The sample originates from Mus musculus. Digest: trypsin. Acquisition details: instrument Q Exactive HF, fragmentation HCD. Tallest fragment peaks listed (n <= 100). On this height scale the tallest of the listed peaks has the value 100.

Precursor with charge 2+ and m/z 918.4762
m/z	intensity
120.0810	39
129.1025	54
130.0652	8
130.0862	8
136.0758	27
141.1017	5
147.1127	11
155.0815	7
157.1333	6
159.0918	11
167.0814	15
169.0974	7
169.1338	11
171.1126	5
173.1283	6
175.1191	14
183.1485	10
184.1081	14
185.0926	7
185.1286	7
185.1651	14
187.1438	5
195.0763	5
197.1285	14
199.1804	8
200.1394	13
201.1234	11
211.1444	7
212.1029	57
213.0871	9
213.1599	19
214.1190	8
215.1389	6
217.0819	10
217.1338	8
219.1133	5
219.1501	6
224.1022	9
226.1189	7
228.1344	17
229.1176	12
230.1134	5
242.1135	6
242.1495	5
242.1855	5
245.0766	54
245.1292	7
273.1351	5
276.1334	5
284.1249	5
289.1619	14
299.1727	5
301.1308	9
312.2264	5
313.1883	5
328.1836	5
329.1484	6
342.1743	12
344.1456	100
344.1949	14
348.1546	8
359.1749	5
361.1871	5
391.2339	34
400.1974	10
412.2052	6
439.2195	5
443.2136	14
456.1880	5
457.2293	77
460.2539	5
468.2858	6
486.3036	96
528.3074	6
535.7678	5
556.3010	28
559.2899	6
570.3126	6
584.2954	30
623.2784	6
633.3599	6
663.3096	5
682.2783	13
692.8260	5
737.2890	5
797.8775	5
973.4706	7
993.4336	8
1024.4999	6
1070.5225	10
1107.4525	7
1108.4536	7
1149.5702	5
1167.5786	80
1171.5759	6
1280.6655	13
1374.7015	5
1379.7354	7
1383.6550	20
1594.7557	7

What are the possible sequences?
DEVIVLPPGEWDPTIR 99%

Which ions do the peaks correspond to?
int PG (155.0815), immonium W (159.0918), y1 (175.1191), int LP-CO (183.1485), int DP-CO (185.0926), int VI-CO (185.1651), int TI-CO (187.1438), int TI-H2O (197.1285), int EV-CO (201.1234), int LP (211.1444), int DP (213.0871), int VI (213.1599), int TI (215.1389), a2 (217.0819), int EV (229.1176), b2 (245.0766), int PGE (284.1249), int VIV (312.2264), b3 (344.1456), b4-H2O (439.2195), b4 (457.2293), y4 (486.3036), a5 (528.3074), y9++ (535.7678), b5 (556.3010), y10++ (584.2954), y8 (973.4706), y9 (1070.5225), y10-H2O (1149.5702), y10 (1167.5786), y11 (1280.6655), y12 (1379.7354)

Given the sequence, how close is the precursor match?
Calculated m/z: 918.4805; error: -4.7 ppm.

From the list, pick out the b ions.
b2, b3, b4 and b5.

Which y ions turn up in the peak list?
y1, y4, y8, y9, y10, y11 and y12.

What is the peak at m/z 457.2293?
The peak at m/z 457.2293 comes from b4, that is, the first 4 residues (DEVI), charge 1+.